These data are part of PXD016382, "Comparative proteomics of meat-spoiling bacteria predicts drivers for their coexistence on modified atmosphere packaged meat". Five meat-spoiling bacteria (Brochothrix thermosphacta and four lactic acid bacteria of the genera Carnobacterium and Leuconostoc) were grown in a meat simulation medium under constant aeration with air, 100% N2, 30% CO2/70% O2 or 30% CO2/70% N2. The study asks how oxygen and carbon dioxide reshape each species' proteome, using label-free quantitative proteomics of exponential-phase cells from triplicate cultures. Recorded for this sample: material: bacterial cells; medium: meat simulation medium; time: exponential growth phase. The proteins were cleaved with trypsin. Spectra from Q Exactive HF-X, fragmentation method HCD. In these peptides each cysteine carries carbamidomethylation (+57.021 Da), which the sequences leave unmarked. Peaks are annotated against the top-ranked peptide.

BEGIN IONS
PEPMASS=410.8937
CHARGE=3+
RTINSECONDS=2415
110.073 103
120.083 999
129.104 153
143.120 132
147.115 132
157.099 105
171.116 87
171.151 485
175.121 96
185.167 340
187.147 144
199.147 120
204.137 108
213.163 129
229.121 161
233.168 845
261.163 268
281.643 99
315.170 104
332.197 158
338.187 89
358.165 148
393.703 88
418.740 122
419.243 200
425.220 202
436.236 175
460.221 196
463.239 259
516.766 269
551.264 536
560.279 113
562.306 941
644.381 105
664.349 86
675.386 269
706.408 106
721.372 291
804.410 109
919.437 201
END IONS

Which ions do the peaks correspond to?
y1 175.121 | y2 338.187 | y3 425.220 | y4++ 281.643 | y6 804.410 | y7 919.437 | y7++ 460.221 | y8++ 516.766 | b2 199.147 | y6-H2O++ 393.703 | a2 171.151 | internal LDE 358.165 | immonium H 110.073

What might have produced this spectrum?
#1 VVLDELHSYR - 0.99

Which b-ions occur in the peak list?
b2.

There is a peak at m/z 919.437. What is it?
m/z 919.437 is identified as y7, representing the last 7 residues (DELHSYR), charge 1+.

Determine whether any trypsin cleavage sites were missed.
No.

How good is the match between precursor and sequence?
The computed m/z is 410.8874; the error is therefore +15.3 ppm.